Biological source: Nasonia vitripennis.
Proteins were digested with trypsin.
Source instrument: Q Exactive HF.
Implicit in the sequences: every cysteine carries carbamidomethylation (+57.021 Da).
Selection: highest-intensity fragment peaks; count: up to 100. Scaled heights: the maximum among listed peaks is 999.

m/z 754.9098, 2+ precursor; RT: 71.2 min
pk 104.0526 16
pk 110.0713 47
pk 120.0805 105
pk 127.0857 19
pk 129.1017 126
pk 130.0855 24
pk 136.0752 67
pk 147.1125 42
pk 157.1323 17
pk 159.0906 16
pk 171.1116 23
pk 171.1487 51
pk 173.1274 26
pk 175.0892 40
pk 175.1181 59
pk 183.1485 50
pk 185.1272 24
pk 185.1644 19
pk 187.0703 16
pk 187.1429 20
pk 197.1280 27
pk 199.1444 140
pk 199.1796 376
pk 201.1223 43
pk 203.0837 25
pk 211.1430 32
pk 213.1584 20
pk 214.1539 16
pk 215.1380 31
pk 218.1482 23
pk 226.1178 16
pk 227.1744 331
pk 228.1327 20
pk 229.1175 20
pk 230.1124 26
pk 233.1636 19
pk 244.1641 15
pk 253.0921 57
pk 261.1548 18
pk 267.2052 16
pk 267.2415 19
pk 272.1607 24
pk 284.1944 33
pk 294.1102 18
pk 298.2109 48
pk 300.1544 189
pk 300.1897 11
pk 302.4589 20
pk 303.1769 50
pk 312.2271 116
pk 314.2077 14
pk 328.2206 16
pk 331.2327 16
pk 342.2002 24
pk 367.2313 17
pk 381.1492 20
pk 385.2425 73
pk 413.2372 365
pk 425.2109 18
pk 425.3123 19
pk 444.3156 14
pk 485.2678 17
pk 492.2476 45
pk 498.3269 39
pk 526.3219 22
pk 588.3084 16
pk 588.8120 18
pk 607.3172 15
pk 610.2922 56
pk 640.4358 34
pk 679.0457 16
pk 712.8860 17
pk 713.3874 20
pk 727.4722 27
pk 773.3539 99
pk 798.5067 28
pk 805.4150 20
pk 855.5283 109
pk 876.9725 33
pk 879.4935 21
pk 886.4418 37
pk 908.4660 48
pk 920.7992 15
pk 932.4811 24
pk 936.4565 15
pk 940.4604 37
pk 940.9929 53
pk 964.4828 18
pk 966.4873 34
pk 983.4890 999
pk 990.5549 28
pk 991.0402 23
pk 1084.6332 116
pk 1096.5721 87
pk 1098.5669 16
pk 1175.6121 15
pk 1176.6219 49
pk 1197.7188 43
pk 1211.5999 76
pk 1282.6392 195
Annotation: y8 = 983.4890 | a2 = 199.1796 | b4 = 413.2372 | b2 = 227.1744 | y11 = 1282.6392 | int. IAD = 300.1544 | y6 = 773.3539 | y9 = 1096.5721 | y10 = 1211.5999 | a4 = 385.2425 | Imm-Y = 136.0752 | y1 = 175.1181 | y5 = 610.2922 | int. IP-CO = 183.1485 | b3 = 298.2109 | y8++ = 492.2476 | int. DI-CO = 201.1223 | a5 = 498.3269 | y7 = 886.4418 | int. IP = 211.1430 | int. IA = 185.1272 | b5 = 526.3219 | int. DI = 229.1175 | y3 = 425.2109 | int. IA-CO = 157.1323 | int. AD = 187.0703
Proposed peptide: IIADIPIYGQSYR (prob. 99%)
Modifications: none
Error: +1.0 ppm
Matched intensity: 59%
Backbone bonds with an ion: 9 of 12
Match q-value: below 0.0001
Protein match: Chitinase (A0A7M7QHC3)
Taxon: Nasonia vitripennis
Likely co-fragmented peptide: VVIITQGASPVLLAK (2+), giving y1 = 147.1125 | b2 = 199.1444 | y2 = 218.1482 | b3 = 312.2271 | y3 = 331.2327 | b4 = 425.3123 | y4 = 444.3156 | y6 = 640.4358 | y7 = 727.4722 | y8 = 798.5067 | y9 = 855.5283 | y11 = 1084.6332 | y12 = 1197.7188